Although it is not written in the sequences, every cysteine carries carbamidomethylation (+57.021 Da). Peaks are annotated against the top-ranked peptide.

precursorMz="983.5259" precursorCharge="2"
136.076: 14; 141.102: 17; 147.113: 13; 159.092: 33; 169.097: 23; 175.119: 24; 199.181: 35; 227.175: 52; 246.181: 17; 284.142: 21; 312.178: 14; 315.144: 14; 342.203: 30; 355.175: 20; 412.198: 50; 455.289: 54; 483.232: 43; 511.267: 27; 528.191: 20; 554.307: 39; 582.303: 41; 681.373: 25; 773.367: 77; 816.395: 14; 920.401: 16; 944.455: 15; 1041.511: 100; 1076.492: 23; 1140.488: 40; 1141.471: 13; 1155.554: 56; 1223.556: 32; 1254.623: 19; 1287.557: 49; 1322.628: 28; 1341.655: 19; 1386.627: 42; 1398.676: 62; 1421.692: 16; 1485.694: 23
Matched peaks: 175.119 -> y1 | 312.178 -> y2 | 554.307 -> y4 | 816.395 -> y6 | 944.455 -> y8 | 1041.511 -> y9 | 1155.554 -> y10 | 1254.623 -> y11 | 1341.655 -> y12 | 1398.676 -> y13 | 227.175 -> b2 | 455.289 -> b4 | 199.181 -> a2 | 342.203 -> int(LLD)
Interpretation: LLLDIGSVNPGAFDEIHR
Conf.: 0.99
Formula: C88H140N24O27; Monoisotopic mass: 1965.0320 Da; Precursor error: +2.7 ppm; Bonds covered: 12 of 17; Protein's organism: Ectocarpus siliculosus; Precursor neutral mass: 1965.037 Da; Residues whose order the peaks leave open: L3-D4, G11-A12, F13-D14, E15-I16
Probably co-isolated: APWQVVFGYM[Oxidation]PGEEDVK (2+, m/z 984.47): 147.113 -> y1 | 169.097 -> b2 | 246.181 -> y2 | 355.175 -> b3 | 483.232 -> b4 | 582.303 -> b5 | 681.373 -> b6 | 773.367 -> y7 | 920.401 -> y8 | 1140.488 -> y10 | 1287.557 -> y11 | 1386.627 -> y12 | 1485.694 -> y13

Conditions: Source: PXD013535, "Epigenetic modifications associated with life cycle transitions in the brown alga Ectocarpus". Organism(s): Ectocarpus siliculosus. The sample: strain: Ec32; material: histones from isolated nuclei; extract: acid-extracted histones, SDS-PAGE gel band, protease digest. Protease: trypsin. Mass spectrometer Q Exactive HF-X, fragmentation HCD.